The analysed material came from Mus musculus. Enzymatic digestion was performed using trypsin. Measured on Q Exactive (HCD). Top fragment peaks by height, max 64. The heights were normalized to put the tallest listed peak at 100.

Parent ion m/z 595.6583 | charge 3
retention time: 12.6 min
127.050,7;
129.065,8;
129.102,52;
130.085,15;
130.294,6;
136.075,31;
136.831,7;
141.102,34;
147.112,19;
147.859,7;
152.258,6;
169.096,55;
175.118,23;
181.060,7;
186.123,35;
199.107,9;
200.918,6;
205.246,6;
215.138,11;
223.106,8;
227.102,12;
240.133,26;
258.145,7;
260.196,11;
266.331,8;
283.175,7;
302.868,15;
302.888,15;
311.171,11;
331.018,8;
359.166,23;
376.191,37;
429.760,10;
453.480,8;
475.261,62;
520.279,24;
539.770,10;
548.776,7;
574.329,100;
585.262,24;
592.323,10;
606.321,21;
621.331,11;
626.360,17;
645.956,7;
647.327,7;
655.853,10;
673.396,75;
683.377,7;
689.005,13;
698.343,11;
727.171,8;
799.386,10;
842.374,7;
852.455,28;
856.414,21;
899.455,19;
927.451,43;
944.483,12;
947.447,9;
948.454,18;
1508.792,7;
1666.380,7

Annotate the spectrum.
175.118 y1; 376.191 y4; 475.261 y5; 574.329 y6; 673.396 y7; 429.760 y8++; 359.166 b3; 585.262 b5; 698.343 b6; 799.386 b7; 856.414 b8; 927.451 b9; 606.321 b11++; 655.853 b12++; 899.455 a9; 129.065 internal GA; 199.107 internal PE-CO; 215.138 internal LT; 227.102 internal PE

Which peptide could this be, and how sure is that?
* SDRPELTGAK[Carbamidomethyl]VVVSGGR 90%

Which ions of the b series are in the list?
b3, b5, b6, b7, b8, b9, b11 and b12.

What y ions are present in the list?
y1, y4, y5, y6, y7 and y8.

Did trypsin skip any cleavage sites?
It has none.

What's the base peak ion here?
The peak at m/z 574.329 comes from y6, that is, the last 6 residues (VVSGGR), charge 1+.